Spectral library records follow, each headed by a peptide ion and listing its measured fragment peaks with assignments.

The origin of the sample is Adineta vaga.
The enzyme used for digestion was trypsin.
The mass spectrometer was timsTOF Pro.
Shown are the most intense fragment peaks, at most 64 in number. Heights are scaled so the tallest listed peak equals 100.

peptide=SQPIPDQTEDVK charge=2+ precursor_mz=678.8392
216.099 3 b2
246.181 1 y2
313.151 3 b3
355.162 2
384.226 2
412.220 4
490.252 1 y4
585.254 2
591.299 3 y5
700.280 9
702.333 1 y6-NH3
719.357 4 y6
799.348 4
848.401 3
896.400 3
927.441 3
945.417 1
945.454 100
945.493 1
995.468 2
1044.521 6 y9
1141.575 54 y10
1251.625 1 y11-H2O
1355.740 2
1356.679 3
5000.000 11
Reliability: 99%